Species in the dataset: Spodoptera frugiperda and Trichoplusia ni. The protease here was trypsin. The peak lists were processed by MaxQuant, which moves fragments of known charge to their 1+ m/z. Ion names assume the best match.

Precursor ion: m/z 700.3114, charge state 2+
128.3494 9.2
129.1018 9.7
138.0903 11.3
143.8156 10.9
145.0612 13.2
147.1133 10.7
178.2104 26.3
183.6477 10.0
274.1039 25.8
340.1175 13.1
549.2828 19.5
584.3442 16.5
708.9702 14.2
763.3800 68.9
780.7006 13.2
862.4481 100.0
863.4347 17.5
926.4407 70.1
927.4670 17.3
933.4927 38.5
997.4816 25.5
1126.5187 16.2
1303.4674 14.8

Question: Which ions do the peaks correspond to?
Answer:
ion	m/z
y5	549.2828
y7 +DV	763.3800
y8 +Y	926.4407
y9 +A	997.4816
y10 +E	1126.5187
b2 +SG	145.0612
b3 +E	274.1039
y8-CH4SO	862.4481

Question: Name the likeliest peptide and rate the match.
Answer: SGEEAYDVM(+15.99)VAGR
How sure: 99%

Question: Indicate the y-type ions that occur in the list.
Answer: y5, y7, y8, y9 and y10.

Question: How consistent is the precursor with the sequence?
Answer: The computed m/z is 700.3115; the error is therefore -0.2 ppm.

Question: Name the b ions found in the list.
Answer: b2 and b3.

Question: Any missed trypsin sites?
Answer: No, none.